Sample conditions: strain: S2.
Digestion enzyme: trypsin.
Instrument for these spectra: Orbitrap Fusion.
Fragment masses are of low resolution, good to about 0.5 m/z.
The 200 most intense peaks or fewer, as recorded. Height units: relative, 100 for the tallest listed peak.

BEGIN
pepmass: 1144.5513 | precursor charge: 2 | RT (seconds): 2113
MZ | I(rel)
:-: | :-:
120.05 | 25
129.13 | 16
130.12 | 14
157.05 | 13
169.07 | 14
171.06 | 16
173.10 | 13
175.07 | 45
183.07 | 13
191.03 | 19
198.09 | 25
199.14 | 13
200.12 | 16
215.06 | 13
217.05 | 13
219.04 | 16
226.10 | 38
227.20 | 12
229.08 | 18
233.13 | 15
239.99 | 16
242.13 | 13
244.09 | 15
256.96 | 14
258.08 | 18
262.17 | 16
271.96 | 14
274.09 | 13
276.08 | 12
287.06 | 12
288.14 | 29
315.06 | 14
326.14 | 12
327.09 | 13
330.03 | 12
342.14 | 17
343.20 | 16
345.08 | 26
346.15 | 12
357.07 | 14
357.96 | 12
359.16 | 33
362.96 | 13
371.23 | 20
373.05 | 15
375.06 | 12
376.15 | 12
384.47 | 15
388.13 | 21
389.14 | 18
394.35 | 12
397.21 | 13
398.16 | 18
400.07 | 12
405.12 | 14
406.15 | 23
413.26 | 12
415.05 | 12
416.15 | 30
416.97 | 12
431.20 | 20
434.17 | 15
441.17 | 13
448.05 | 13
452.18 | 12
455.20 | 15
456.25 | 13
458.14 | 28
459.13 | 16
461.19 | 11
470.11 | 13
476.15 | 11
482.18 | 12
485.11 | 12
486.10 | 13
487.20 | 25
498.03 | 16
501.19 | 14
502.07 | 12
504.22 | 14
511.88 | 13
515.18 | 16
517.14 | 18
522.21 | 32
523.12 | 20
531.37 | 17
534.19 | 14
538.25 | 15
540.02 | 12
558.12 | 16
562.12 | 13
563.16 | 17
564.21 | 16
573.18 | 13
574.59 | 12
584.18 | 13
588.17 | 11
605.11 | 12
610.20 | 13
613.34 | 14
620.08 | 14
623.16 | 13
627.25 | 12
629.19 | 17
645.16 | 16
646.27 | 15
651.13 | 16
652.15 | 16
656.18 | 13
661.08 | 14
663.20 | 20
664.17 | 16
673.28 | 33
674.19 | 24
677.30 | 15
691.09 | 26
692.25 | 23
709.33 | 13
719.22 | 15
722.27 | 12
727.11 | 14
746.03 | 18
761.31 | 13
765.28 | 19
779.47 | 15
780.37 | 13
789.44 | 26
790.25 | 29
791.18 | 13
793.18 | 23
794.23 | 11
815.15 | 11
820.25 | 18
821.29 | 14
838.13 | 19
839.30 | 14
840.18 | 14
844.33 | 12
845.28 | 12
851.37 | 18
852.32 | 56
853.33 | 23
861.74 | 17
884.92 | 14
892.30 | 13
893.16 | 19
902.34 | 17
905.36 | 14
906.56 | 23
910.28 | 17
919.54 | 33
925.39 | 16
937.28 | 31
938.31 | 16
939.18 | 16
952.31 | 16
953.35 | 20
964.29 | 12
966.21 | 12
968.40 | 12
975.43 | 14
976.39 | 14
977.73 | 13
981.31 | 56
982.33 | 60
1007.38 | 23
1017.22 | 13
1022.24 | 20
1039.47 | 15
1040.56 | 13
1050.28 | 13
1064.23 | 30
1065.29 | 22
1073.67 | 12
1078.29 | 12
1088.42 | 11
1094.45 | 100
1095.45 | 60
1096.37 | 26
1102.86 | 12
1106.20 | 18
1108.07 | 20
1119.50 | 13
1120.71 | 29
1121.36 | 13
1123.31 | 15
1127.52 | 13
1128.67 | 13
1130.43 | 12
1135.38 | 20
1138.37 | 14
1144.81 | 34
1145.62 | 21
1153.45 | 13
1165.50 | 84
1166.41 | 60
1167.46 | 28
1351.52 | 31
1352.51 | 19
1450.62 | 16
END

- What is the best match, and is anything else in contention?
  AFGSAQEFVWALESNEYAIR
Conf.: very strong

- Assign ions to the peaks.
  120.05 is immonium F; 157.05 is y1-H2O; 175.07 is y1; 191.03 is a2; 219.04 is b2; 258.08 is b3-H2O; 276.08 is b3; 288.14 is y2; 342.14 is y3-NH3; 345.08 is b4-H2O; 359.16 is y3; 406.15 is a5; 416.15 is b5-H2O; 416.97 is b5-H2O M+1; 434.17 is b5; 504.22 is y4-H2O; 522.21 is y4; 534.19 is a6; 562.12 is b6; 663.20 is a7; 673.28 is b7-H2O; 765.28 is y6; 820.25 is b8-H2O; 852.32 is y7; 853.33 is y7 M+1; 937.28 is b9; 938.31 is b9 M+1; 981.31 is y8; 1094.45 is y9; 1095.45 is y9 M+1; 1165.50 is y10; 1166.41 is y10 M+1; 1351.52 is y11; 1352.51 is y11 M+1; 1450.62 is y12

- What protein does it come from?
  Coatomer subunit beta' (beta'COP, O62621, Drosophila melanogaster), residues 389 to 408.

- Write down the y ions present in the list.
  y1, y2, y3, y4, y6, y7, y8, y9, y10, y11 and y12.

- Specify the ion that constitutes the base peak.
  The m/z 1094.45 peak is y9, meaning the last 9 residues (LESNEYAIR), charge 1+.